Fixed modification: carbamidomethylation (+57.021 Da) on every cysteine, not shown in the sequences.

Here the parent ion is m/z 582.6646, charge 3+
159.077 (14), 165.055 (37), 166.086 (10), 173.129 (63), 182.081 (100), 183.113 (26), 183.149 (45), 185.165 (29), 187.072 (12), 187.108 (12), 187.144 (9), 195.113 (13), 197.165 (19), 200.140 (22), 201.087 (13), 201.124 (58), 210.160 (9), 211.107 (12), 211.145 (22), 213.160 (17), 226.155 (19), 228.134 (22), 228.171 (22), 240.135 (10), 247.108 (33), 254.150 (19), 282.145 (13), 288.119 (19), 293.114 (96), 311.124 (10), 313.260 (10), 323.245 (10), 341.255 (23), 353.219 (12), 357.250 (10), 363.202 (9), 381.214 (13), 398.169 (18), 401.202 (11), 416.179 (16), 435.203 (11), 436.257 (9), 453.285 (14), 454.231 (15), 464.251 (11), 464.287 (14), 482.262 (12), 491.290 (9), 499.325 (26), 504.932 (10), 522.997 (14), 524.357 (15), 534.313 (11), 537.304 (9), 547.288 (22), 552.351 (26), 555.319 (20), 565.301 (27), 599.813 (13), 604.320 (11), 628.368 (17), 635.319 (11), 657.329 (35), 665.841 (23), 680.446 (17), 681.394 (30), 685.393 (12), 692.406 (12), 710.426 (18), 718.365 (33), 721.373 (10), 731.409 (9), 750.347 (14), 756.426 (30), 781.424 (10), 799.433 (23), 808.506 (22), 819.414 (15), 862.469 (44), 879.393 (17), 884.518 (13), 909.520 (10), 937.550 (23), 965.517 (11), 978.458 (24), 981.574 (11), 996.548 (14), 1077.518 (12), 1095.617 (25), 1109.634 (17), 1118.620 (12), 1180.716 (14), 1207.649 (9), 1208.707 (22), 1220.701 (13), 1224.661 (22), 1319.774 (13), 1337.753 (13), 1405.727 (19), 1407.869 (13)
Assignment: KVISAEGAKPKVQVEY
Confidence: 99%
PTMs: none
Theoretical neutral mass: 1744.9723 Da
Bonds covered: 10 of 15
Measured neutral mass: 1744.972 Da
Annotation: y1 = 182.08, y2-H2O = 293.11, y7 = 862.47, int PKVQVE = 681.39, b8 = 756.43, int PKVQV = 552.35, b5 = 499.33, b3 = 341.26, b2 = 228.17, b2-NH3 = 211.15, y13 = 1405.73, int SAE = 288.12, b6 = 628.37, int PKVQ = 453.29, b9 = 884.52, b13-NH3 = 1319.77, b7 = 685.39, y10 = 1118.62, b10 = 981.57, int ISAE = 401.20, a3 = 313.26, b3-H2O = 323.25, y2 = 311.12, b2-H2O = 210.16, b10++ = 491.29

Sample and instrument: The analysed material came from Caenorhabditis elegans. Sample details: strain: syp-4::ha(ie29); gfp::cosa-1(meIs8); genotype: HA-tagged SYP-4, GFP-tagged COSA-1; material: meiotic nuclei from germline; time: young adult (48 hours after L1); medium: peptone-enriched nematode growth medium with E. coli OP50; treatment: bait: anti-HA antibody (SYP-4::HA); extract: anti-HA immunoprecipitation, in-gel digestion. Cleavage enzyme: chymotrypsin.